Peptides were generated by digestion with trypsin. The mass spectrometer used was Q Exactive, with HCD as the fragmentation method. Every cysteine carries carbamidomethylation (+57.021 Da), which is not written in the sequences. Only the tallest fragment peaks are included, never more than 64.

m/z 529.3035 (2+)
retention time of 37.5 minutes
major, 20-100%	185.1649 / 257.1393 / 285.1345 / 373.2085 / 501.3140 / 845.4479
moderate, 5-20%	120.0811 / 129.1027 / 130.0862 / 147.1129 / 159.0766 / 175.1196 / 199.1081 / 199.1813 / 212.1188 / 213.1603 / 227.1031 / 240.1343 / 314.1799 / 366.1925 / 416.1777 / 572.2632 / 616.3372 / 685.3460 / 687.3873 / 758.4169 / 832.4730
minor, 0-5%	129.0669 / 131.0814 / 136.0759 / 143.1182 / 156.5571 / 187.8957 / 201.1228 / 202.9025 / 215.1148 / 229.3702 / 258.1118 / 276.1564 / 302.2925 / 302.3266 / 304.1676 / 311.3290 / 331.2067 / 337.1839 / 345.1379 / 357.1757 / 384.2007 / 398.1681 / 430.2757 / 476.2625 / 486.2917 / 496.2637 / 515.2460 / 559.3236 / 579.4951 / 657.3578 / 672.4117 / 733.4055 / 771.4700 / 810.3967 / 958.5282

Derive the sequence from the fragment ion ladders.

The precursor m/z of 529.3035 at charge 2+ translates to a neutral mass of 1056.592 Da.

y ladder (C-terminus first), start = water + proton (19.018):
y1 175.1196: +156.1018 = R
y? 331.2067: +156.0871 = a gap consistent with R, or G + V
y? 430.2757: +99.0690 = V
y? 501.3140: +71.0383 = A
y? 616.3372: +115.0232 = D
y? 687.3873: +71.0501 = A
y? 758.4169: +71.0296 = A
y? 845.4479: +87.0310 = S
y? 958.5282: +113.0803 = L/I
Step from the final y ion to the whole peptide (MH+): 99.07 = V

From these steps alone: VLSAADAV{156.0871}R. L is written for L/I.

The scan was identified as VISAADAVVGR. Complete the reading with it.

156.0871: VG, 156.090 by calculation
Calculated mass 1056.593 Da; observed 1056.592 Da.

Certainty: confident, 99%
Assigned peaks:
mz,ion
131.0814,internal SA-CO
159.0766,internal SA
175.1196,y1
185.1649,a2
201.1228,internal IS
213.1603,b2
215.1148,y2-NH3
314.1799,y3-NH3
331.2067,y3
345.1379,internal SAAD
357.1757,internal ADAV
430.2757,y4
501.3140,y5
616.3372,y6
687.3873,y7
758.4169,y8
845.4479,y9
958.5282,y10